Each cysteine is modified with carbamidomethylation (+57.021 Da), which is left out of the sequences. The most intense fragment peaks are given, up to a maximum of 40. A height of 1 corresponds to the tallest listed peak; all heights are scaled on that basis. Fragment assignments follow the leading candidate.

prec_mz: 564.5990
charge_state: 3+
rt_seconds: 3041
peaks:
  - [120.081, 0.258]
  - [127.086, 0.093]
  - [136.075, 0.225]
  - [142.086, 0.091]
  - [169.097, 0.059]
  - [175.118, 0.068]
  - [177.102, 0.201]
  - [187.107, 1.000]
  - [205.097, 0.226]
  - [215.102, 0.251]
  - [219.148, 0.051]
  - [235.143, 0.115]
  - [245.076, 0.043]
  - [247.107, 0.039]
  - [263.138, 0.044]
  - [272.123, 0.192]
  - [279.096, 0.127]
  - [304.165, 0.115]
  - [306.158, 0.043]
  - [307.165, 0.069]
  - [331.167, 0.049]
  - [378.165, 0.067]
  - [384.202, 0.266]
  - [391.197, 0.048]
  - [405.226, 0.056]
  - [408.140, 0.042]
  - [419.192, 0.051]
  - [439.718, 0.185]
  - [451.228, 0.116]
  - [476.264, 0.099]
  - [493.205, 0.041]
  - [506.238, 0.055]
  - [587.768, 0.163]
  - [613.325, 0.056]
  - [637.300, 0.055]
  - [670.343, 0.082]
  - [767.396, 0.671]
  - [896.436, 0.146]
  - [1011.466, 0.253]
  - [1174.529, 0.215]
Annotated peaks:
ion	m/z
immonium F	120.081
immonium Y	136.075
y1	175.118
internal GF-CO	177.102
a2	187.107
internal GF	205.097
b2	215.102
internal VY-CO	235.143
internal DE	245.076
internal VY	263.138
b3	272.123
internal YD	279.096
internal VGF	304.165
y2	306.158
y5++	307.165
internal VYD	378.165
y7++	384.202
a4	391.197
y3	405.226
internal YDE	408.140
b4	419.192
y8-H2O++	439.718
y4	476.264
y9++	506.238
y10++	587.768
y5	613.325
y11++	637.300
y6	670.343
y7	767.396
y8	896.436
y9	1011.466
y10	1174.529
Peptide matches:
* DVGFVYDEPGHAVMR - very strong, 99%
Mods: none; Chemical formula: C75H110N20O23S; Calculated mass: 1690.7773 Da; Precursor error: -1.3 ppm; Cleavages seen: 13 of 14; From protein: Myoferlin (MYOF, Q9NZM1); Location: 283-297; Residues whose order the peaks leave open: D1-V2

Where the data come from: This sample is of Homo sapiens origin. The sample: strain: HCA2-hTert; material: primary fibroblasts; genotype: ATG7 knockout; treatment: heavy SILAC labeling (13C6 Arg, 13C6 Lys); time: 2 days of labeling; medium: SILAC MEM with 15% dialyzed FBS; setting: confluent quiescent culture. Note that fragmentation was by HCD.